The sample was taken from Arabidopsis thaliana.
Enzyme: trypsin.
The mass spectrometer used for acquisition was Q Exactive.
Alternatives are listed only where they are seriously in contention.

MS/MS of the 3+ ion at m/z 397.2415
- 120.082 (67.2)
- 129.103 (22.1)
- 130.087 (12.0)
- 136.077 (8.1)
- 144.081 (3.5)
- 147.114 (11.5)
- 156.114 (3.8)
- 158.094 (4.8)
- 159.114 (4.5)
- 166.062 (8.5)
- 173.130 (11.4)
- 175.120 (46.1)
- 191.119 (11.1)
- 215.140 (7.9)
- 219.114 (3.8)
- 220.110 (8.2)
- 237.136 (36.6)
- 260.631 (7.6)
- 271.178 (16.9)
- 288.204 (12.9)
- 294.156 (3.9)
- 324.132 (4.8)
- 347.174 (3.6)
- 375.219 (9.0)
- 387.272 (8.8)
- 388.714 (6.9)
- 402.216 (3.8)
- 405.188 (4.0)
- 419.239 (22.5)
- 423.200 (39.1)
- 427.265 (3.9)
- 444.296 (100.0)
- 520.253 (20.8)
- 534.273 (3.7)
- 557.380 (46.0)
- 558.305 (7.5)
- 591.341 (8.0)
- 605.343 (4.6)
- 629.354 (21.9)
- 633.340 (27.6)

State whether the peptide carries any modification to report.
No reportable modification.

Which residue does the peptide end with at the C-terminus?
The residue is arginine (R).

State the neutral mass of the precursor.
The expression (m/z − 1.00728) × 3 evaluates to 1188.703 Da.

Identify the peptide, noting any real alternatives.
VHGEPLLGVIR
Posterior probability: 99%

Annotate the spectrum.
158.094 -> y(1)-NH3; 175.120 -> y(1); 237.136 -> b(2); 260.631 -> b(5)^2+; 271.178 -> y(2)-NH3; 288.204 -> y(2); 294.156 -> b(3); 324.132 -> internal HGE; 387.272 -> y(3); 405.188 -> b(4)-H2O; 423.200 -> b(4); 427.265 -> y(4)-NH3; 444.296 -> y(4); 520.253 -> b(5); 557.380 -> y(5); 605.343 -> a(6); 633.340 -> b(6)

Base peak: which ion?
m/z 444.296 is due to y(4), that is, the last 4 residues (GVIR), charge 1+.

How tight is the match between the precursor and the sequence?
theoretical_mz=397.2399; error=+4.0 ppm.

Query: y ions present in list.
y1, y2, y3, y4 and y5.